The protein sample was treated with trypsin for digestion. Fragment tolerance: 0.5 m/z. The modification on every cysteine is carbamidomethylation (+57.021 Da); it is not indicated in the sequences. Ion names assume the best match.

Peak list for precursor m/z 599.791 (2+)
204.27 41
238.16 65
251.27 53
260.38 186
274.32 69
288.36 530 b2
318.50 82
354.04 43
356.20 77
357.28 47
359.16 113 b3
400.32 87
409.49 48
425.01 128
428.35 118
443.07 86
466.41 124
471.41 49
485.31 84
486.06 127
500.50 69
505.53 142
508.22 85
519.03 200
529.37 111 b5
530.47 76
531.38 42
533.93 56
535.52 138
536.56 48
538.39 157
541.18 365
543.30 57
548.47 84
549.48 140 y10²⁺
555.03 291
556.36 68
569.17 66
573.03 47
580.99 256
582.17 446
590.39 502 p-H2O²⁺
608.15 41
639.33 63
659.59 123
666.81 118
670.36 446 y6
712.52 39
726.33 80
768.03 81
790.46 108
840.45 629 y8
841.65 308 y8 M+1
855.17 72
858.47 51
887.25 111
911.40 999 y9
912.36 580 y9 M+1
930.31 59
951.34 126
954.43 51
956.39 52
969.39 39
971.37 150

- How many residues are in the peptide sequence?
  11 residues long.

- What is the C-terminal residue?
  Residue: lysine (K).

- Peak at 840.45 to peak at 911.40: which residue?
  Subtraction gives 70.95, which matches the residue mass of alanine (A) (71.04).

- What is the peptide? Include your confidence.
  TWAGLDGTSYK (0.95)

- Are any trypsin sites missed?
  No site was missed.